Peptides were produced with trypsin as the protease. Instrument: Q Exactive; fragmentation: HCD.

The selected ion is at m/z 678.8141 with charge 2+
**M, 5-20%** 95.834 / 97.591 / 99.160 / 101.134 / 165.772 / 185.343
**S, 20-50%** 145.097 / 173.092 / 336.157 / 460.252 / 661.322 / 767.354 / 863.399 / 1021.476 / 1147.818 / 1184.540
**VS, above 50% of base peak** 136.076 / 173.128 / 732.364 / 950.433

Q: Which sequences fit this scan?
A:
1. TAYASMASNPTSR 0.99

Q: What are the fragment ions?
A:
y4 460.25
y6 661.32
y7 732.36
y8 863.40
y9 950.43
y10 1021.48
y11 1184.54
b2 173.09
b3 336.16
a2 145.10
imm(Y) 136.08

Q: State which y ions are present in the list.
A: y4, y6, y7, y8, y9, y10 and y11.

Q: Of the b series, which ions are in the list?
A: b2 and b3.

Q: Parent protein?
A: Class V chitinase (ChiC, O81862, Arabidopsis thaliana), residues 104 to 116 (not unique: other genes encoding it, 3).

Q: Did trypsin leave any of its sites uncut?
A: No, none.